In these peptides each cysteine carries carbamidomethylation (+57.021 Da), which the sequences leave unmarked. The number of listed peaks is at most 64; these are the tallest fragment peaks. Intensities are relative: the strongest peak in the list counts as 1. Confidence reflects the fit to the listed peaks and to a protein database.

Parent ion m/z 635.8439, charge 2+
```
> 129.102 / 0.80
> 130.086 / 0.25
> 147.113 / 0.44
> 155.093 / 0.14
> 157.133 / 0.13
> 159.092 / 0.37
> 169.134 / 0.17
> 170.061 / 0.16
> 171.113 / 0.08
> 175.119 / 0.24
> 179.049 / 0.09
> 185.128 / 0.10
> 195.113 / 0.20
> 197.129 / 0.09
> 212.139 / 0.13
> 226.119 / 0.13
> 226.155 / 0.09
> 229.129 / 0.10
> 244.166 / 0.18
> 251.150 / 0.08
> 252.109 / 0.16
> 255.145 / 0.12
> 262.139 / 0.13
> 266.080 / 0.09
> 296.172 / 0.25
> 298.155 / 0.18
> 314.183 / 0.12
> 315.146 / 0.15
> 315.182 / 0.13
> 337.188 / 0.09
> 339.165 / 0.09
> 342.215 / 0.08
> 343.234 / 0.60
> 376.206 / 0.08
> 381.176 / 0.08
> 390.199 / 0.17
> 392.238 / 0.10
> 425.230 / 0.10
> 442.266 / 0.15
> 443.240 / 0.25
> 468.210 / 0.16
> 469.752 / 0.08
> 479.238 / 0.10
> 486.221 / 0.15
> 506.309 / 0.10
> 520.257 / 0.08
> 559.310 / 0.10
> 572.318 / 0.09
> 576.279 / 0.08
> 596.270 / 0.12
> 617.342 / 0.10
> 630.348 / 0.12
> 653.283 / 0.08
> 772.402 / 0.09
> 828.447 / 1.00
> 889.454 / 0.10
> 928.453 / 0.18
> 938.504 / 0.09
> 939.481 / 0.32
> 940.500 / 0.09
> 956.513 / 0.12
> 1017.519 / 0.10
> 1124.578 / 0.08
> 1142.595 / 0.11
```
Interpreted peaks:
129.102	y1-H2O+
130.086	y1-NH3+
147.113	y1+
159.092	immonium W
169.134	internal PV-CO
197.129	internal PV
226.119	internal QP
298.155	b2-NH3+
315.146	internal WQ
315.182	b2+
343.234	y3+
425.230	b3-H2O+
443.240	b3+
469.752	y9-H2O++
486.221	internal PTASE
559.310	y5+
630.348	y6+
828.447	y8+
928.453	b8+
938.504	y9-H2O+
939.481	y9-NH3+
956.513	y9+
1124.578	b10+
1142.595	y10+
Best match: KWQPTASEPVK, 99%
Calculated monoisotopic mass: 1269.6717 Da
Share of listed intensity explained: 56%
From protein: Cytokine-like nuclear factor N-PAC (GLYR1, Q49A26)
Species: Homo sapiens
Measured neutral mass: 1269.673 Da
Order not fixed by the main ion series: P4-T5, S7-E8, P9-V10

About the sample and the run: Source species: Homo sapiens. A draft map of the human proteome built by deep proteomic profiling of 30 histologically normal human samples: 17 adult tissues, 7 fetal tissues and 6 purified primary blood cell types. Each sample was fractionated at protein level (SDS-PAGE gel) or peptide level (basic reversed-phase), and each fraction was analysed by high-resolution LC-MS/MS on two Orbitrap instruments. Experimental condition: clinical group: histologically normal; time: adult; material: monocytes; extract: basic reversed-phase peptide fractionation; method: basic reversed-phase fractionation, LTQ Orbitrap Elite; fraction: 22. Tandem mass spectra were obtained by HCD.